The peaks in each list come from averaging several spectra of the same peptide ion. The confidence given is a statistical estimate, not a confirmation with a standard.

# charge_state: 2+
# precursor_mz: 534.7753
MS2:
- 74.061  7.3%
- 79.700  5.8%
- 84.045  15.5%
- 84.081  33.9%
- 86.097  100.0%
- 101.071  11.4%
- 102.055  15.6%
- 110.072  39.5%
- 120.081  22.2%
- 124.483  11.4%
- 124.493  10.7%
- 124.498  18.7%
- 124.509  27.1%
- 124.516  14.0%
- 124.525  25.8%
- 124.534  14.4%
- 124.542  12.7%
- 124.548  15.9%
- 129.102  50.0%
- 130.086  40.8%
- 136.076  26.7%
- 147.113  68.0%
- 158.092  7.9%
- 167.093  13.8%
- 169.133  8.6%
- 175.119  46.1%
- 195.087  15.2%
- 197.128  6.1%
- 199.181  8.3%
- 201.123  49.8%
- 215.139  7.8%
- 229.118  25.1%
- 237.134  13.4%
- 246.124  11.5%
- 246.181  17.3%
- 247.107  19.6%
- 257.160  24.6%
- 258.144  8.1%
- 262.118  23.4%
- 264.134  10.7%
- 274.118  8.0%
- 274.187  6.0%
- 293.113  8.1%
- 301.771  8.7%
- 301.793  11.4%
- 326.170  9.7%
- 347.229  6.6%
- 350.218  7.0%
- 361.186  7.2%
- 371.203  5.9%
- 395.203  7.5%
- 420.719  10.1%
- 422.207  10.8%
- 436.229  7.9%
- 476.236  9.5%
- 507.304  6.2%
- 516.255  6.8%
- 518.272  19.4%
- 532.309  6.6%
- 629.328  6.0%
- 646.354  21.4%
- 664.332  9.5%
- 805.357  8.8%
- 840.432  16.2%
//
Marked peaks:
147.11: y1
129.10: y1-H2O
201.12: a2
130.09: y1-NH3
110.07: H immonium
84.08: K-NH3 immonium
229.12: b2
646.35: y6
246.18: y2
840.43: y8
102.06: E immonium
84.05: E-H2O immonium
420.72: y8²⁺
476.24: y9-H2O²⁺
805.36: b8-H2O
258.14: a3
74.06: T immonium
532.31: y5
347.23: y3
629.33: y6-NH3
Ranking: {"VEGHNNATVK": "99%"}
Modified residues: none
Elemental formula: C44H73N15O16
Bond coverage: 6 of 9

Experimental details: The sample was sourced from Escherichia coli. The fragments were produced by HCD.